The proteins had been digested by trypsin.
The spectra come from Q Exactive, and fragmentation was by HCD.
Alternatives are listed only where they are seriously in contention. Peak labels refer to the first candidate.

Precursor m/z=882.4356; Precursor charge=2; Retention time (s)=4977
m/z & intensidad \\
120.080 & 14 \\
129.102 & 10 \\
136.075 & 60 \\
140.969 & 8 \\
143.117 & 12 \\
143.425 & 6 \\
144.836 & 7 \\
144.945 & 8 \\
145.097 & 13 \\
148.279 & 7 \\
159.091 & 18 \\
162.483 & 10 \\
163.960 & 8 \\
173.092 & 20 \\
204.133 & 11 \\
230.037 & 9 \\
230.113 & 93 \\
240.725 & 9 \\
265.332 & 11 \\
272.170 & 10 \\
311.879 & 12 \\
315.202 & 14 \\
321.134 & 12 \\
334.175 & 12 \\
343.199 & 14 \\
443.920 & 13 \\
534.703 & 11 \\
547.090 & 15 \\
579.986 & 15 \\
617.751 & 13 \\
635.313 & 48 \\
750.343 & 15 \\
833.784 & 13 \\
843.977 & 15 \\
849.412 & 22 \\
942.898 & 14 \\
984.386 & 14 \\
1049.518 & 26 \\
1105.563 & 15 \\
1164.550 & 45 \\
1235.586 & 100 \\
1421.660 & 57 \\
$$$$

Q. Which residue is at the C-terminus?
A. The residue is arginine (R).

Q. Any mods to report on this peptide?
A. Negative.

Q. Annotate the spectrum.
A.
y2 272.170
y5 635.313
y6 750.343
y7 849.412
y9 1049.518
y10 1164.550
y11 1235.586
y12 1421.660
b2 173.092
b3 230.113
b4 343.199
a2 145.097
a4 315.202
imm Y 136.075
imm W 159.091

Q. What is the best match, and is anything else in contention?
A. TAGLWADSLVDAEYPR [0.99]

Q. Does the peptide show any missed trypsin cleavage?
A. The peptide contains none.

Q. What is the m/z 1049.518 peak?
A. You are looking at y9 at m/z 1049.518, which corresponds to the last 9 residues (SLVDAEYPR), charge 1+.

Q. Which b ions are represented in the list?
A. b2, b3 and b4.